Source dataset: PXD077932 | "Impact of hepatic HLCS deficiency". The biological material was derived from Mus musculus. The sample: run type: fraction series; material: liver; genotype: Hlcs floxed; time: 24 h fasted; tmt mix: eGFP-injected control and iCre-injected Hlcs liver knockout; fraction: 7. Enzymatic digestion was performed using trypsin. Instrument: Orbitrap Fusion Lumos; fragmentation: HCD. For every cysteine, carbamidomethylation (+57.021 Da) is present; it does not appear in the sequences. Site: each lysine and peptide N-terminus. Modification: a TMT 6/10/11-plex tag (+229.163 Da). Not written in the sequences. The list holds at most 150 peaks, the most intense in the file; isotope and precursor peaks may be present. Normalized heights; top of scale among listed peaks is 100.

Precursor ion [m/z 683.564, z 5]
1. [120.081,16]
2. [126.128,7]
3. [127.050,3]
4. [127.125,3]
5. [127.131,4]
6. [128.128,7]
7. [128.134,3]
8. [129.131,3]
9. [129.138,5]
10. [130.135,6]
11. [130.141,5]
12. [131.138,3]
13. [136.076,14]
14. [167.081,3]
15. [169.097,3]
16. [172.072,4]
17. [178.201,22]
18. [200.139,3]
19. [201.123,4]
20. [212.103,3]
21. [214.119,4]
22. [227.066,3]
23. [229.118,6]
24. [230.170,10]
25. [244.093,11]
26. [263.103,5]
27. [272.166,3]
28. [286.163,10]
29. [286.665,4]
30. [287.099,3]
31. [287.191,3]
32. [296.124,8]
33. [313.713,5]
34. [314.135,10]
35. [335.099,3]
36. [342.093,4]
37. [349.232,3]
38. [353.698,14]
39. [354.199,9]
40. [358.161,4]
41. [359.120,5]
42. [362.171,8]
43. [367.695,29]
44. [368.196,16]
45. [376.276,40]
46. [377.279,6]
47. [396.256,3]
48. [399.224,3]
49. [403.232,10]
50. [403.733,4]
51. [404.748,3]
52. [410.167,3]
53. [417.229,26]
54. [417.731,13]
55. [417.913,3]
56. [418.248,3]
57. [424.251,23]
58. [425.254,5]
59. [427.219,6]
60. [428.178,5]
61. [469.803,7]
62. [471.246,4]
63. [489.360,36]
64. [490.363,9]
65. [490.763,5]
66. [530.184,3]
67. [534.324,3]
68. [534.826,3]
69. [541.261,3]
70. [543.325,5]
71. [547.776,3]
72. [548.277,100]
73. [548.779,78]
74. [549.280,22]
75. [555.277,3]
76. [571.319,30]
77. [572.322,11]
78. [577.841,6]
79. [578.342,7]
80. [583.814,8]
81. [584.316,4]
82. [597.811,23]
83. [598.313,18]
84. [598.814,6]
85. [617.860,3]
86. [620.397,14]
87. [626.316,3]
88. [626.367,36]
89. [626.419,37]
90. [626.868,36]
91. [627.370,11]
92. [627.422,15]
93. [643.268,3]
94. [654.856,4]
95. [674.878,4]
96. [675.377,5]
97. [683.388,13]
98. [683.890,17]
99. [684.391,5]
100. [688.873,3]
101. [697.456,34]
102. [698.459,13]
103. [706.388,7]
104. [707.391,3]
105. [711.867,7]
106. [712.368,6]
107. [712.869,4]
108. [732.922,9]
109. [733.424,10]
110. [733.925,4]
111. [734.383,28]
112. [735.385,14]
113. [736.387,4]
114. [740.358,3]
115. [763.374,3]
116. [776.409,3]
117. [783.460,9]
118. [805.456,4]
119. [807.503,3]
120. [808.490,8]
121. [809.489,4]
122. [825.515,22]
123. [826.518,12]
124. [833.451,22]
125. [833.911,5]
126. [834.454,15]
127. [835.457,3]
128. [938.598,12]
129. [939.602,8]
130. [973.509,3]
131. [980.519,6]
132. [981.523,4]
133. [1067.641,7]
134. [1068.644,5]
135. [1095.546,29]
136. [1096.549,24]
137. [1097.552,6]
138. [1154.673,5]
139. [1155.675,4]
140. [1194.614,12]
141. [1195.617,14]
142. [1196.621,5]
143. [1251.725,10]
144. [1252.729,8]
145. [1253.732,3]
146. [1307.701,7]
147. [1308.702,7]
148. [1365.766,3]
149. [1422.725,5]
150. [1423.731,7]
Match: GHFYVFDVLDQDGNIVNPSEIQAHLK, 0.99
Cleavages seen: 21 of 25
Source protein: Carnitine O-palmitoyltransferase 2, mitochondrial (Cpt2, P52825)
Observed mass: 3412.784 Da
Residues the ladder does not order: Q11-I15
Ions assigned: 376.276 is y1, 489.360 is y2, 626.419 is y3, 313.713 is y3(2+), 697.456 is y4, 349.232 is y4(2+), 825.515 is y5, 938.598 is y6, 469.803 is y6(2+), 1067.641 is y7, 534.324 is y7(2+), 1154.673 is y8, 577.841 is y8(2+), 1251.725 is y9, 626.367 is y9(2+), 417.913 is y9(3+), 1365.766 is y10, 732.922 is y11(2+), 287.191 is b1, 424.251 is b2, 571.319 is b3, 286.163 is b3(2+), 734.383 is b4, 367.695 is b4(2+), 833.451 is b5, 417.229 is b5(2+), 980.519 is b6, 490.763 is b6(2+), 1095.546 is b7, 548.277 is b7(2+), 1194.614 is b8, 597.811 is b8(2+), 1307.701 is b9, 1422.725 is b10, 711.867 is b10(2+), 808.490 is y5-17, 404.748 is y5-17(2+), 617.860 is y9-17(2+), 674.878 is y10-17(2+), 396.256 is a2, 543.325 is a3, 706.388 is a4, 805.456 is a5, 172.072 is int(GN), 201.123 is int(LD-28), 212.103 is int(NP), 214.119 is int(VN), 229.118 is int(LD), 244.093 is int(DQ), 263.103 is int(FD), 287.099 is int(DGN), 296.124 is int(PSE-18), 314.135 is int(PSE), 359.120 is int(DQD), 362.171 is int(VFD), 427.219 is int(PSEI), 428.178 is int(NPSE), 555.277 is int(PSEIQ), 626.316 is int(PSEIQA), 120.081 is Imm-F, 136.076 is Imm-Y, 230.170 is cleaved tag, 126.128 is tag reporter, 127.125 is tag reporter, 127.131 is tag reporter, 128.128 is tag reporter, 128.134 is tag reporter, 129.131 is tag reporter, 129.138 is tag reporter, 130.135 is tag reporter, 130.141 is tag reporter, 131.138 is tag reporter, 286.665 is b3(2+)+i, 368.196 is b4(2+)+i, 377.279 is y1+i, 417.731 is b5(2+)+i, 418.248 is y9(3+)+i, 425.254 is b2+i, 490.363 is y2+i, 534.826 is y7(2+)+i, 548.779 is b7(2+)+i, 549.280 is b7(2+)+2i, 572.322 is b3+i, 578.342 is y8(2+)+i, 598.313 is b8(2+)+i, 598.814 is b8(2+)+2i, 626.868 is y9(2+)+i, 627.370 is y9(2+)+2i, 627.422 is y3+i, 675.377 is y10-17(2+)+i, 698.459 is y4+i, 707.391 is a4+i, 712.368 is b10(2+)+i, 712.869 is b10(2+)+2i, 733.424 is y11(2+)+i, 733.925 is y11(2+)+2i, 735.385 is b4+i, 736.387 is b4+2i, 809.489 is y5-17+i, 826.518 is y5+i, 834.454 is b5+i, 835.457 is b5+2i, 939.602 is y6+i, 981.523 is b6+i, 1068.644 is y7+i, 1096.549 is b7+i, 1097.552 is b7+2i, 1155.675 is y8+i, 1195.617 is b8+i, 1196.621 is b8+2i, 1252.729 is y9+i, 1253.732 is y9+2i, 1308.702 is b9+i, 1423.731 is b10+i